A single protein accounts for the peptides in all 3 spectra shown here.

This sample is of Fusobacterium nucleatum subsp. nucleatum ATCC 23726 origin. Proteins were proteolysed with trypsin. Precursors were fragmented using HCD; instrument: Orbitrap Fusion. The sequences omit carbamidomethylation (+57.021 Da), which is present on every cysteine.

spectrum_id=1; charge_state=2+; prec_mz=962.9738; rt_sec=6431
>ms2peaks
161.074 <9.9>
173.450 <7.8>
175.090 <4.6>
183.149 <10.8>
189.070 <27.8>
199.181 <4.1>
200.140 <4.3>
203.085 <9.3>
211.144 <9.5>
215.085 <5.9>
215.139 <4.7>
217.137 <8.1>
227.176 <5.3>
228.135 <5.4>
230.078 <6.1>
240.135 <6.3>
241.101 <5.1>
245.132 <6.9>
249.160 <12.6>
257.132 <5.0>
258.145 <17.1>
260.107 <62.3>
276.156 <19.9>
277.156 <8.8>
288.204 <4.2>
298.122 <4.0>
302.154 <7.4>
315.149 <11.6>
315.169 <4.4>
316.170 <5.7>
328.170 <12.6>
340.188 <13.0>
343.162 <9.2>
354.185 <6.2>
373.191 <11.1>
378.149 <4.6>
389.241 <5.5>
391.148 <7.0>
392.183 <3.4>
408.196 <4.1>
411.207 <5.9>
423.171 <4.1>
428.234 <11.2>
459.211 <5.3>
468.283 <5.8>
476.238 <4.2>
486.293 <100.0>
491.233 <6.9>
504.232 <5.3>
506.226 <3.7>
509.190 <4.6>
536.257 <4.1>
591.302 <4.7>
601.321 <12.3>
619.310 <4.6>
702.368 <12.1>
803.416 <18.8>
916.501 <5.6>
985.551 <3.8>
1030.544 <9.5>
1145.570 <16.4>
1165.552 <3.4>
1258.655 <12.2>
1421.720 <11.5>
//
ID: GMAMLYIDNLTTDPIEK
Chance of being right: 99%
Fragment ions: {"y2 +EK": 276.156, "y3 +I": 389.241, "y4 +P": 486.293, "y5 +D": 601.321, "y6 +T": 702.368, "y7 +T": 803.416, "y8 +L": 916.501, "y9 +N": 1030.544, "y10 +D": 1145.570, "y11 +I": 1258.655, "y12 +Y": 1421.720, "b2 +GM": 189.070, "b3 +A": 260.107, "b4 +M": 391.148, "b5 +L": 504.232, "y2-H2O": 258.145, "y4-H2O": 468.283, "a2": 161.074, "a5": 476.238, "int. MA-CO": 175.090, "int. PI-CO": 183.149, "int. NL-CO": 200.140, "int. MA": 203.085, "int. PI": 211.144, "int. LT": 215.139, "int. ML-CO": 217.137, "int. NL": 228.135, "int. DN": 230.078, "int. ML": 245.132, "int. LY-CO": 249.160, "int. LY": 277.156, "int. AML": 316.170, "int. PIE": 340.188, "int. IDN": 343.162, "int. YID": 392.183, "int. MLY": 408.196, "int. YIDN": 506.226}

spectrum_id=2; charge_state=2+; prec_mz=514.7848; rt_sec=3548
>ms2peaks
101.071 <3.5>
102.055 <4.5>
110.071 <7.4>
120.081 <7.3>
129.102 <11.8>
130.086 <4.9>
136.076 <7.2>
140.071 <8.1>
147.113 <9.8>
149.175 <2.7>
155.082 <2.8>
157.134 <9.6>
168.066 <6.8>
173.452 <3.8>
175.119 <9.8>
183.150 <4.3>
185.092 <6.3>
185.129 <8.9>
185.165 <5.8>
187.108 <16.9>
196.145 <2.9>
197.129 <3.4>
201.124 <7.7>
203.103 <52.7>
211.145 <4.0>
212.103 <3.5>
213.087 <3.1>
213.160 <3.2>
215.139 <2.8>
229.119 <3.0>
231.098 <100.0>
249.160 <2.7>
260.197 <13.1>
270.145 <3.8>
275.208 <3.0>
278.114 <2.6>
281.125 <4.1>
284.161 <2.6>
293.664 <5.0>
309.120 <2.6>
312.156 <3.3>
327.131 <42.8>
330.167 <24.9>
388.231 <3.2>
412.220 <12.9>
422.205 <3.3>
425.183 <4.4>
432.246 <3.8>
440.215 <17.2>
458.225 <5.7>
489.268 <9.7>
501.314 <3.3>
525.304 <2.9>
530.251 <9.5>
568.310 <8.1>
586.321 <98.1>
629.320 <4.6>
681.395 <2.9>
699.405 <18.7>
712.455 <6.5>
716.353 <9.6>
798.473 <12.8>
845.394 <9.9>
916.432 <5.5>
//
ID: TEVLPGGDLK
Chance of being right: 99%
Fragment ions: {"y1 +K": 147.113, "y2 +L": 260.197, "y4 +GD": 432.246, "y5 +G": 489.268, "y6 +P": 586.321, "y6++": 293.664, "y7 +L": 699.405, "y8 +V": 798.473, "b2 +TE": 231.098, "b3 +V": 330.167, "y1-H2O": 129.102, "y1-NH3": 130.086, "y6-H2O": 568.310, "y7-H2O": 681.395, "b2-H2O": 213.087, "b3-H2O": 312.156, "a2": 203.103, "int. PG": 155.082, "int. LP-CO": 183.150, "int. VL-CO": 185.165, "int. EV-CO": 201.124, "int. LP": 211.145, "int. PGG": 212.103, "int. VL": 213.160, "int. EV": 229.119, "int. PGGD": 327.131, "int. PGGDL": 440.215, "imm E": 102.055}

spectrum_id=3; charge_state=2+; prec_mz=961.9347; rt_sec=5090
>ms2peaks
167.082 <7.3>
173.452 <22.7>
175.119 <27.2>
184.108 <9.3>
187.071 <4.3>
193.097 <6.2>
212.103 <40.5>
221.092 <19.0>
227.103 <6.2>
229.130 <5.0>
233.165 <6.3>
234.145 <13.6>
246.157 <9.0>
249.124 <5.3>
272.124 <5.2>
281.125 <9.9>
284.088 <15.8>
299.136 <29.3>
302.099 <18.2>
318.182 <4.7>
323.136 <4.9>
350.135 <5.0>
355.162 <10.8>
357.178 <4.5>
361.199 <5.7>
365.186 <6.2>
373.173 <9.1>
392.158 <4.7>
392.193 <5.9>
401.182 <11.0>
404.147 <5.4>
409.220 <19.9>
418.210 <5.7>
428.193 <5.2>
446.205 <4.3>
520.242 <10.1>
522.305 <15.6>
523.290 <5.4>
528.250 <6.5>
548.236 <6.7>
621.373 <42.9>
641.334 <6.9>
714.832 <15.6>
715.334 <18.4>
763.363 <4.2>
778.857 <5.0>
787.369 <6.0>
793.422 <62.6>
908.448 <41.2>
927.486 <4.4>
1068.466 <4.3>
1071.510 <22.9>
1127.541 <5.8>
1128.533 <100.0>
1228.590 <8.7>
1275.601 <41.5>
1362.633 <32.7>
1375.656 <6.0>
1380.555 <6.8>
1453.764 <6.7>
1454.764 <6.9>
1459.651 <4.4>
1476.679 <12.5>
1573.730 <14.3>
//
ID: YGEPNSFGYDGDVIYAR
Chance of being right: 99%
Fragment ions: {"y1 +R": 175.119, "y2 +A": 246.157, "y3 +Y": 409.220, "y4 +I": 522.305, "y5 +V": 621.373, "y7 +GD": 793.422, "y8 +D": 908.448, "y9 +Y": 1071.510, "y10 +G": 1128.533, "y11 +F": 1275.601, "y12 +S": 1362.633, "y13 +N": 1476.679, "y14 +P": 1573.730, "y14++": 787.369, "b2 +YG": 221.092, "b3 +E": 350.135, "y2-NH3": 229.130, "y3-NH3": 392.193, "y13-NH3": 1459.651, "y14-NH3++": 778.857, "a2": 193.097, "int. PN-CO": 184.108, "int. GE": 187.071, "int. PN": 212.103, "int. EP": 227.103, "int. GDV": 272.124, "int. PNS-H2O": 281.125, "int. PNS": 299.136, "int. PNSF": 446.205}

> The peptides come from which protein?
Alpha-2-macroglobulin family protein (HMPREF0397_0223, D5RAI8).